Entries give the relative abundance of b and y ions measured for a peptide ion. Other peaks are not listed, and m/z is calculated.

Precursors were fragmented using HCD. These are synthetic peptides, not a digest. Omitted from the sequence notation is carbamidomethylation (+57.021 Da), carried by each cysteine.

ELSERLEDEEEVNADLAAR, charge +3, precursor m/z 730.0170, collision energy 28
175.119 | 28 [y1]
243.134 | 46 [b2]
246.156 | 35 [y2]
308.158 | 3 [b5++]
317.193 | 67 [y3]
365.696 | 16 [y7++]
415.230 | 23 [y8++]
430.277 | 107 [y4]
486.735 | 4 [b8++]
545.304 | 183 [y5]
551.257 | 26 [b9++]
615.310 | 18 [b5]
615.778 | 67 [b10++]
616.341 | 186 [y6]
666.307 | 20 [y12++]
680.299 | 110 [b11++]
728.394 | 25 [b6]
730.384 | 999 [y7]
786.855 | 4 [b13++]
822.373 | 31 [b14++]
829.453 | 156 [y8]
857.436 | 43 [b7]
879.887 | 4 [b15++]
929.943 | 8 [y16++]
936.429 | 9 [b16++]
958.495 | 70 [y9]
972.463 | 41 [b8]
973.458 | 128 [y17++]
1030.000 | 5 [y18++]
1087.538 | 19 [y10]
1101.506 | 62 [b9]
1216.580 | 10 [y11]
1230.548 | 72 [b10]
1331.607 | 9 [y12]
1359.591 | 130 [b11]
1458.659 | 23 [b12]

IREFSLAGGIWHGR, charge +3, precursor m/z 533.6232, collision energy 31
175.119 | 69 [y1]
185.103 | 98 [y3++]
232.140 | 191 [y2]
270.192 | 13 [b2]
278.143 | 289 [y4++]
317.171 | 49 [b5++]
334.685 | 71 [y5++]
363.196 | 110 [y6++]
369.199 | 438 [y3]
373.713 | 30 [b6++]
391.706 | 266 [y7++]
399.235 | 8 [b3]
409.232 | 26 [b7++]
427.225 | 206 [y8++]
437.743 | 29 [b8++]
466.253 | 52 [b9++]
483.767 | 9 [y9++]
522.795 | 9 [b10++]
546.303 | 57 [b4]
555.279 | 999 [y4]
615.835 | 49 [b11++]
633.336 | 465 [b5]
668.363 | 137 [y5]
725.384 | 181 [y6]
743.389 | 10 [y13++]
746.420 | 495 [b6]
782.406 | 658 [y7]
817.457 | 183 [b7]
853.443 | 295 [y8]
874.478 | 82 [b8]
931.500 | 518 [b9]
966.527 | 14 [y9]
1044.584 | 190 [b10]
1230.663 | 42 [b11]

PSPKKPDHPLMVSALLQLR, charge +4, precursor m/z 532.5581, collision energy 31
175.119 | 219 [y1]
185.092 | 99 [b2]
265.176 | 129 [y4++]
288.203 | 212 [y2]
321.719 | 71 [y5++]
366.542 | 52 [b10+++]
410.222 | 44 [b11+++]
416.262 | 636 [y3]
472.255 | 91 [b13+++]
529.346 | 999 [y4]
549.309 | 166 [b10++]
614.829 | 233 [b11++]
642.430 | 310 [y5]
664.363 | 248 [b12++]
707.879 | 180 [b13++]
713.467 | 118 [y6]
743.398 | 460 [b14++]
750.414 | 99 [b7]
799.940 | 244 [b15++]

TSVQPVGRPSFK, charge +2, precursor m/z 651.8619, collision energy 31
147.113 | 23 [y1]
189.087 | 96 [b2]
288.155 | 58 [b3]
294.181 | 9 [y2]
346.198 | 3 [y6++]
395.732 | 2 [y7++]
416.214 | 60 [b4]
444.259 | 108 [y8++]
478.266 | 37 [y4]
508.288 | 26 [y9++]
513.267 | 6 [b5]
557.822 | 38 [y10++]
601.338 | 27 [y11++]
612.335 | 7 [b6]
634.367 | 9 [y5]
691.389 | 76 [y6]
790.457 | 42 [y7]
825.458 | 24 [b8]
887.510 | 999 [y8]
1009.543 | 6 [b10]
1015.568 | 115 [y9]
1114.637 | 26 [y10]
1156.611 | 14 [b11]

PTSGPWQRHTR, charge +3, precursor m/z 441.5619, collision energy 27
175.119 | 74 [y1]
199.108 | 63 [b2]
276.167 | 147 [y2]
286.140 | 7 [b3]
349.196 | 6 [y5++]
413.226 | 17 [y3]
442.236 | 256 [y6++]
490.762 | 37 [y7++]
519.273 | 111 [y8++]
524.260 | 248 [b9++]
562.789 | 726 [y9++]
574.783 | 8 [b10++]
613.313 | 999 [y10++]
626.293 | 12 [b6]
754.352 | 7 [b7]

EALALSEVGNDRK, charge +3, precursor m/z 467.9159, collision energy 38
147.113 | 142 [y1]
201.087 | 208 [b2]
295.156 | 79 [y5++]
303.214 | 244 [y2]
314.171 | 67 [b3]
344.690 | 145 [y6++]
409.212 | 102 [y7++]
418.241 | 76 [y3]
452.728 | 326 [y8++]
509.270 | 129 [y9++]
532.284 | 82 [y4]
544.788 | 136 [y10++]
589.305 | 999 [y5]
688.374 | 659 [y6]
817.416 | 257 [y7]
904.448 | 671 [y8]
1017.532 | 73 [y9]

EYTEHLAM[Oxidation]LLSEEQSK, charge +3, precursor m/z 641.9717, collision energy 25
147.113 | 17 [y1]
234.145 | 26 [y2]
293.113 | 22 [b2]
354.164 | 55 [y6++]
362.203 | 23 [y3]
410.706 | 51 [y7++]
422.695 | 9 [b7++]
467.248 | 13 [y8++]
491.246 | 68 [y4]
496.213 | 221 [b8++]
540.766 | 26 [y9++]
552.755 | 162 [b9++]
609.297 | 24 [b10++]
620.289 | 127 [y5]
632.826 | 9 [y11++]
652.813 | 29 [b11++]
660.262 | 9 [b5]
701.356 | 27 [y12++]
707.321 | 999 [y6]
765.877 | 20 [y13++]
773.346 | 7 [b6]
781.856 | 6 [b13++]
816.401 | 150 [y14++]
820.405 | 195 [y7]
844.384 | 24 [b7]
897.933 | 21 [y15++]
933.489 | 78 [y8]
991.419 | 114 [b8]
1080.524 | 10 [y9]
1104.503 | 124 [b9]
1151.561 | 5 [y10]
1217.587 | 11 [b10]

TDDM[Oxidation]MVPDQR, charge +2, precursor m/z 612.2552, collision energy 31
175.119 | 74 [y1]
217.082 | 67 [b2]
303.178 | 698 [y2]
332.109 | 150 [b3]
418.204 | 30 [y3]
479.144 | 113 [b4]
515.257 | 999 [y4]
610.185 | 95 [b5]
614.326 | 245 [y5]
709.253 | 26 [b6]
745.366 | 221 [y6]
892.402 | 44 [y7]
1007.428 | 45 [y8]
1122.455 | 7 [y9]

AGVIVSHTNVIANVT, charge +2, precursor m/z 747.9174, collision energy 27
120.066 | 29 [y1]
129.066 | 4 [b2]
219.134 | 218 [y2]
228.134 | 196 [b3]
333.177 | 76 [y3]
341.218 | 138 [b4]
404.214 | 74 [y4]
440.238 | 128 [b9++]
440.287 | 34 [b5]
489.772 | 503 [b10++]
517.298 | 43 [y5]
527.319 | 16 [b6]
546.314 | 414 [b11++]
581.833 | 350 [b12++]
638.854 | 212 [b13++]
664.378 | 51 [b7]
688.388 | 511 [b14++]
712.399 | 12 [y14++]
730.409 | 40 [y7]
765.425 | 69 [b8]
879.468 | 239 [b9]
978.537 | 999 [b10]
1055.548 | 18 [y10]
1091.621 | 477 [b11]
1154.616 | 15 [y11]
1162.658 | 358 [b12]
1267.700 | 9 [y12]
1276.701 | 332 [b13]